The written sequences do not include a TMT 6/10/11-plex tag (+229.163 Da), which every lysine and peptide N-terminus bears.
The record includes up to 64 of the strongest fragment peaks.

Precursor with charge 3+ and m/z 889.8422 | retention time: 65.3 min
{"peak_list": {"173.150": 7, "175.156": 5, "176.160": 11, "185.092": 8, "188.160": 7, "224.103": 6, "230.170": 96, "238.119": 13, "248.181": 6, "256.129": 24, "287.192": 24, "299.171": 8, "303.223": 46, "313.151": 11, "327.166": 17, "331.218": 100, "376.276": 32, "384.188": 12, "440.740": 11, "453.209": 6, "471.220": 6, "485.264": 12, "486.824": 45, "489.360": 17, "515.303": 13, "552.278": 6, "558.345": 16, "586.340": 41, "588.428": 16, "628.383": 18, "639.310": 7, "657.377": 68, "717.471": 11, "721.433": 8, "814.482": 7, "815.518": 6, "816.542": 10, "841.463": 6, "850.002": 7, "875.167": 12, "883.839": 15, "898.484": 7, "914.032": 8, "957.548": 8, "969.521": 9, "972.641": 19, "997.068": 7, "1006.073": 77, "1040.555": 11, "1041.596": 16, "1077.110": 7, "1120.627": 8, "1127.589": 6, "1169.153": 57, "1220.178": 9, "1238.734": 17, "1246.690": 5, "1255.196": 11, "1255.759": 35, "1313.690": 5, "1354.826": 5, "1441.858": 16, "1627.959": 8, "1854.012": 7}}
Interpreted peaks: 185.092 [int(PS)] | 230.170 [tag ion] | 238.119 [int(PSA-18)] | 256.129 [int(PSA)] | 303.223 [a1] | 313.151 [int(APSG)] | 327.166 [int(PSAA)] | 331.218 [b1] | 376.276 [y1] | 384.188 [int(PSGAA)] | 471.220 [int(PSGAAS)] | 486.824 [y6^2+] | 489.360 [y2] | 515.303 [b3] | 558.345 [a4] | 586.340 [b4] | 588.428 [y3] | 628.383 [y9^2+] | 657.377 [b5] | 717.471 [y4] | 721.433 [y11^2+] | 814.482 [y13^2+] | 816.542 [y5] | 841.463 [b7] | 850.002 [y14^2+] | 883.839 [parent-18^3+] | 898.484 [b8] | 914.032 [y16^2+] | 957.548 [y17^2+] | 969.521 [b9] | 972.641 [y6] | 997.068 [y18-18^2+] | 1006.073 [y18^2+] | 1040.555 [b10] | 1041.596 [y19^2+] | 1077.110 [y20^2+] | 1120.627 [y21^2+] | 1127.589 [b11] | 1169.153 [y22^2+] | 1238.734 [y9-17] | 1255.759 [y9] | 1313.690 [b13] | 1354.826 [y10] | 1441.858 [y11] | 1627.959 [y13]
Candidate sequences: {"TPSAAPSGAASVSVPADRVEVLK": "99%"}
PTMs: only the fixed ones
Chemical formula: C111[13C]8H201N29[15N]2O37
Calculated mass: 2666.5009 Da
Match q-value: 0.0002
Order taken from the database: P15-D17

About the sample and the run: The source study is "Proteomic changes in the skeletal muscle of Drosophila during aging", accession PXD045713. Sample source (organism): Drosophila melanogaster. Recorded for this sample: run type: fraction series; strain: w1118; material: thorax (skeletal muscle), male; mixed conditions: age 1 week and 8 weeks; fraction: 15. The proteins were cleaved with trypsin. Recorded with HCD fragmentation (instrument: Orbitrap Fusion).